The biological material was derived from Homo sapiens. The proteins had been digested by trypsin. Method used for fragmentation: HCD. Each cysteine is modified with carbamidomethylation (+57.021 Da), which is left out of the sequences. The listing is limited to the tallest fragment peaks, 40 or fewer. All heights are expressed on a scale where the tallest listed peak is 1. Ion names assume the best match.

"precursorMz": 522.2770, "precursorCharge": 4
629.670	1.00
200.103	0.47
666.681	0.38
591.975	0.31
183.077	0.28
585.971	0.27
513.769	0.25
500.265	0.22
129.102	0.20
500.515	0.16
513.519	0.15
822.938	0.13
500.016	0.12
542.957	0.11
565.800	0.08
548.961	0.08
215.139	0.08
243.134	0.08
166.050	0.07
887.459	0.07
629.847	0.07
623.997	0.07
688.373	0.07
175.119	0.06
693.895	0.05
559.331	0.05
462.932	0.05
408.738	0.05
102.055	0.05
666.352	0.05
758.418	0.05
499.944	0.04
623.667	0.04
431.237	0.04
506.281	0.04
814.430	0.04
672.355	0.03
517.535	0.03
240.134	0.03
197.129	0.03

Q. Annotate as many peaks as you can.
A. {"immonium E": 102.055, "y1": 175.119, "b2-17": 183.077, "b2": 200.103, "int IE-28": 215.139, "int IE": 243.134, "y6^2+": 408.738, "y3": 431.237, "y11^3+": 462.932, "y8-17^2+": 500.265, "y13^3+": 548.961, "y4": 559.331, "y9^2+": 565.800, "y14^3+": 591.975, "y15^3+": 629.670, "y10^2+": 629.847, "y16^3+": 672.355, "y5": 688.373, "y11^2+": 693.895, "y12^2+": 758.418, "y13-17^2+": 814.430, "y13^2+": 822.938, "y14^2+": 887.459}

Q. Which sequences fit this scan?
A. AQIEEEKKNAEKEKQQR [very high, 99%]

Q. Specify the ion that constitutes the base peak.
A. The peak at m/z 629.670 is the ion y15^3+, which here means the last 15 residues (IEEEKKNAEKEKQQR), charge 3+.